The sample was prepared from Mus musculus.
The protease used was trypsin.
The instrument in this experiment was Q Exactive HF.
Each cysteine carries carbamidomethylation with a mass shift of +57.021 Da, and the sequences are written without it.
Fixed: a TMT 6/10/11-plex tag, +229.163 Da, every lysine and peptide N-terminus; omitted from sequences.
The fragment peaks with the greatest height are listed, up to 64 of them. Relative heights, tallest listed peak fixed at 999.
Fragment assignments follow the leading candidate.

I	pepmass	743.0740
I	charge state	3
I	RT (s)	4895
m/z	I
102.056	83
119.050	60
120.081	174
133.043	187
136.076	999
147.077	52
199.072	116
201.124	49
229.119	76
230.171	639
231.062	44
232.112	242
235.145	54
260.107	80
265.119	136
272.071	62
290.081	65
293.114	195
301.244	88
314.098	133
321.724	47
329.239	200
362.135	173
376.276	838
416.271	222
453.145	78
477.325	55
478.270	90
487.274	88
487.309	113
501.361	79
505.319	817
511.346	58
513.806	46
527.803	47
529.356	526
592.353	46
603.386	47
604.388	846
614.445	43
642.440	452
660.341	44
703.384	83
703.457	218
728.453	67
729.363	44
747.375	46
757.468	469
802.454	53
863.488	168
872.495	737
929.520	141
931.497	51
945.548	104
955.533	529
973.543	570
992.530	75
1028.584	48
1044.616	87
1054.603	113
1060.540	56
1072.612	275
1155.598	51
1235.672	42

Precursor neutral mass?
That works out to 2226.200 Da: (m/z − 1.00728) × 3.

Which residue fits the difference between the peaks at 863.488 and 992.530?
Subtraction gives 129.042, which matches the residue mass of glutamate (E) (129.043).

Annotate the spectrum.
y(1) +K = 376.28; y(2) +E = 505.32; y(3) +V = 604.39; y(4) +V = 703.46; y(5) +C = 863.49; y(6) +E = 992.53; y(7) +Y = 1155.60; b(1) +V = 329.24; b(2) +S = 416.27; b(3) +L = 529.36; b(4) +L = 642.44; b(5) +D = 757.47; b(6) +D = 872.50; b(7) +T = 973.54; b(8) +V = 1072.61; b(9) +Y = 1235.67; y(2)-H2O = 487.31; b(3)-H2O = 511.35; b(7)-H2O = 955.53; b(8)-H2O = 1054.60; a(1) = 301.24; a(3) = 501.36; a(4) = 614.45; a(7) = 945.55; a(8) = 1044.62; int. SL = 201.12; int. LD = 229.12; int. DD = 231.06; int. CV-CO = 232.11; int. CV = 260.11; int. YE-CO = 265.12; int. EC-H2O = 272.07; int. EC = 290.08; int. YE = 293.11; int. YEC = 453.15; E immonium = 102.06; C(cam) immonium = 133.04; Y immonium = 136.08; whole tag = 230.17

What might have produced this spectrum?
VSLLDDTVYECVVEK (very high, 99%)

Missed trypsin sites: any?
Zero.

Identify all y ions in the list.
y1, y2, y3, y4, y5, y6 and y7.

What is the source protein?
Protein 4.1 (Epb41, P48193), residues 215 to 229.

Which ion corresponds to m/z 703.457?
mz=703.457; ion=y(4); description=the last 4 residues (VVEK), charge 1+